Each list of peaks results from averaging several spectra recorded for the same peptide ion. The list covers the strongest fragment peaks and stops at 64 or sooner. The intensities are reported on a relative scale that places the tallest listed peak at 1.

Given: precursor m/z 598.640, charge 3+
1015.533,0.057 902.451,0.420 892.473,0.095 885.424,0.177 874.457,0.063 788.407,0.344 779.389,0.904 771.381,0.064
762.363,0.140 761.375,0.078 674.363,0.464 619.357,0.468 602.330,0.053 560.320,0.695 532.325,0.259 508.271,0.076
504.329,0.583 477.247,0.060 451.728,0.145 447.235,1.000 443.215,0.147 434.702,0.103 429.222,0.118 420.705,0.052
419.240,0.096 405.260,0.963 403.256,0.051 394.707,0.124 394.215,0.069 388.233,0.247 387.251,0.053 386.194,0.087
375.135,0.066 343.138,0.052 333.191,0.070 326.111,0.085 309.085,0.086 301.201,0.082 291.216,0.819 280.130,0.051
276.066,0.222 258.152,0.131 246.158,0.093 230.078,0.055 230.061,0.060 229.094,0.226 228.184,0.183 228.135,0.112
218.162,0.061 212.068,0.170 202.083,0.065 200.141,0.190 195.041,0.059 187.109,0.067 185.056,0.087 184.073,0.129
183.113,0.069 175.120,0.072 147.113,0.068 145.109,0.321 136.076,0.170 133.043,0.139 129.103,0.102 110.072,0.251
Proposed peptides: {"[iTRAQ4plex]-TSNINNNIC[Carbamidomethyl]DVNK[iTRAQ4plex]": "near certain"}
Elemental formula: C67[13C]6H124N22[15N]2O26S | Calculated mass: 1792.8981 Da | Intensity explained: 78% | Bonds covered: 12 of 12
Explained peaks: imm. C(cam) at 133.043 | cleaved tag at 145.109 | internal-SN-H2O at 184.073 | internal-NI-CO at 200.141 | internal-SN at 202.083 | a1 at 218.162 | internal-NI at 228.135 | internal-NN at 229.094 | b1 at 246.158 | internal-C[Carbamidomethyl]D at 276.066 | y1 at 291.216 | b2 at 333.191 | internal-NNN at 343.138 | internal-C[Carbamidomethyl]DV at 375.135 | y2-H2O at 387.251 | y2-NH3 at 388.233 | y2 at 405.260 | a3 at 419.240 | b3-H2O at 429.222 | b3 at 447.235 | y3 at 504.329 | a4 at 532.325 | b4 at 560.320 | y4-NH3 at 602.330 | y4 at 619.357 | b5 at 674.363 | y5-H2O at 761.375 | y5-NH3 at 762.363 | b6-NH3 at 771.381 | y5 at 779.389 | b6 at 788.407 | y6-H2O at 874.457 | b7-NH3 at 885.424 | y6 at 892.473 | b7 at 902.451 | b8 at 1015.533

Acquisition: Organism of origin: Plasmodium falciparum. For these spectra the fragmentation method was HCD.